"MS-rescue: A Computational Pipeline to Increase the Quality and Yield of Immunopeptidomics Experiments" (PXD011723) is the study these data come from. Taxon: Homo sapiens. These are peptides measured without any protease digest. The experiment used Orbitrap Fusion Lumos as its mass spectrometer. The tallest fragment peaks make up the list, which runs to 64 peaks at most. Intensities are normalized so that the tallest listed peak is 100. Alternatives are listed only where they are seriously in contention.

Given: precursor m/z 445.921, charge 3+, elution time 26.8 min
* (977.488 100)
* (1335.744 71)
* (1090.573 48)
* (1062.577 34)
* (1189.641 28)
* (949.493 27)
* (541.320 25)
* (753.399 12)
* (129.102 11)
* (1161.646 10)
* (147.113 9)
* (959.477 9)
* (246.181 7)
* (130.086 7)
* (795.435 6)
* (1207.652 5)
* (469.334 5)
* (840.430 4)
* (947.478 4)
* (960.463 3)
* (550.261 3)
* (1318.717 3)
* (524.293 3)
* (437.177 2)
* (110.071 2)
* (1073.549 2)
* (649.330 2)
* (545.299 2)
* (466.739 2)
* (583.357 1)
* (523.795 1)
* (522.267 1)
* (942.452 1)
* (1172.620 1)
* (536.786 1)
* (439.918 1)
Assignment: RLRDPDSHIVK
Certainty: almost certain
Competing matches: none in contention
Modified residues: none; Theoretical neutral mass: 1334.7419 Da; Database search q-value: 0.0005; Precursor neutral mass: 1334.741 Da; Order not fixed by the main ion series: R1-D4, P5-D6
Annotation: 110.071: H immonium, 129.102: y1-H2O, 130.086: y1-NH3, 147.113: y1, 246.181: y2, 437.177: internal-PDSH, 439.918: p-H2O^3+, 524.293: b4-NH3, 536.786: b9-H2O^2+, 541.320: b4, 550.261: internal-PDSHI, 583.357: y5, 649.330: internal-PDSHIV, 753.399: b6, 795.435: y7, 840.430: b7, 949.493: a8, 959.477: b8-H2O, 960.463: b8-NH3, 977.488: b8, 1062.577: a9, 1073.549: b9-NH3, 1090.573: b9, 1161.646: a10, 1172.620: b10-NH3, 1189.641: b10, 1335.744: p